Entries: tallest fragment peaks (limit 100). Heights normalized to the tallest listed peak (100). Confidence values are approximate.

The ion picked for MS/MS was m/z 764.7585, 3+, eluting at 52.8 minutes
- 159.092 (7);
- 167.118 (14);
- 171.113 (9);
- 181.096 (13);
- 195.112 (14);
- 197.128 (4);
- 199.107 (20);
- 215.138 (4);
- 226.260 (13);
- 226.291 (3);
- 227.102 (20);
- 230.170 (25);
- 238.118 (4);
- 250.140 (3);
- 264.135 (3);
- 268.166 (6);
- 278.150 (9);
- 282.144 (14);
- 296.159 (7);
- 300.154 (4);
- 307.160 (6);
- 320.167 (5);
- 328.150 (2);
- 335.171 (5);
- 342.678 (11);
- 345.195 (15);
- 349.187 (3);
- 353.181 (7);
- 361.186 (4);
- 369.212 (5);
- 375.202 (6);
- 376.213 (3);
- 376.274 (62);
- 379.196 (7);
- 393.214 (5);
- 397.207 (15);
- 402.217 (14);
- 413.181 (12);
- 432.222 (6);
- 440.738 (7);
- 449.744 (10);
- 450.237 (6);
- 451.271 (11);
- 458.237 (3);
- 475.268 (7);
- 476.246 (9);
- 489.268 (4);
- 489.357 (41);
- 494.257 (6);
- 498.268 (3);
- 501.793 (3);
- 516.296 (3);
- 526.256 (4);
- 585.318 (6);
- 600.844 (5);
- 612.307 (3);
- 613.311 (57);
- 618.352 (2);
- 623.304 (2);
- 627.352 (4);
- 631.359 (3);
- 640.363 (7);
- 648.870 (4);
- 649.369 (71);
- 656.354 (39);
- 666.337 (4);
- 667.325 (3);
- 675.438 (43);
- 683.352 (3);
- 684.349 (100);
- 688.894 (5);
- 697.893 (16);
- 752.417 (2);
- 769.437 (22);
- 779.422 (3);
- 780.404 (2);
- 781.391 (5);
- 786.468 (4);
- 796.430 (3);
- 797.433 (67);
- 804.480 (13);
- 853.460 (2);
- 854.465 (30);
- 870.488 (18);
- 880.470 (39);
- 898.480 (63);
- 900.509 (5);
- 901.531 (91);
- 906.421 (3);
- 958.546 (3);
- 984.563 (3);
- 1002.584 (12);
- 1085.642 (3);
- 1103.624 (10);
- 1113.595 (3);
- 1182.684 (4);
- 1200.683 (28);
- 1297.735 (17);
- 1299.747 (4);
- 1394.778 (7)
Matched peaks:
376.274: y1+
489.357: y2+
675.438: y3+
804.480: y4+
901.531: y5+
451.271: y5++
1002.584: y6+
501.793: y6++
1103.624: y7+
1200.683: y8+
600.844: y8++
1297.735: y9+
649.369: y9++
1394.778: y10+
697.893: y10++
345.195: b1+
402.217: b2+
613.311: b4+
684.349: b5+
797.433: b6+
898.480: b7+
786.468: y4-H2O+
984.563: y6-H2O+
640.363: y9-H2O++
688.894: y10-H2O++
666.337: b5-H2O+
667.325: b5-NH3+
779.422: b6-H2O+
780.404: b6-NH3+
880.470: b7-H2O+
585.318: a4+
656.354: a5+
769.437: a6+
870.488: a7+
167.118: internal-PP-CO
171.113: internal-TP-CO
181.096: internal-TP-H2O
195.112: internal-PP
197.128: internal-LT-H2O
199.107: internal-TP
215.138: internal-LT
227.102: internal-PE
278.150: internal-TPP-H2O
282.144: internal-PTT-H2O
296.159: internal-TPP
300.154: internal-PTT
328.150: internal-TPE
393.214: internal-TPPP
397.207: internal-PPTT
413.181: internal-PEW
494.257: internal-PPPTT
623.304: internal-PPTTPE
159.092: imm. W
230.170: intact tag
Proposed peptides: {"(tmt)-DGPNALTPPPTTPEWIK(tmt)": "99%"}
Elemental formula: C100[13C]8H168N22[15N]2O30
Calculated mass: 2291.2567 Da
Cleavages seen: 15 of 16
From protein: Sodium/potassium-transporting ATPase subunit alpha-1 (ATP1A1, P05023)
Position in protein: 75-91
Organism: Homo sapiens
Neutral mass: 2291.254 Da
Stretches of unproven order: P3-N4

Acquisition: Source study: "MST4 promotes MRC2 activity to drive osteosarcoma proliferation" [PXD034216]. Organism(s): Homo sapiens. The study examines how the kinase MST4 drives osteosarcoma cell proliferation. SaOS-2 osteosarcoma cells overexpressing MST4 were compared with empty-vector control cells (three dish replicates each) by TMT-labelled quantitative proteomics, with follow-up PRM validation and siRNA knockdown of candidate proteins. Sample conditions: strain: SaOS-2; material: osteosarcoma cells; tmt mix: MST4 overexpression and empty vector control, three replicates each. enzyme=trypsin. The instrument in this experiment was Orbitrap Fusion; ions were fragmented by HCD.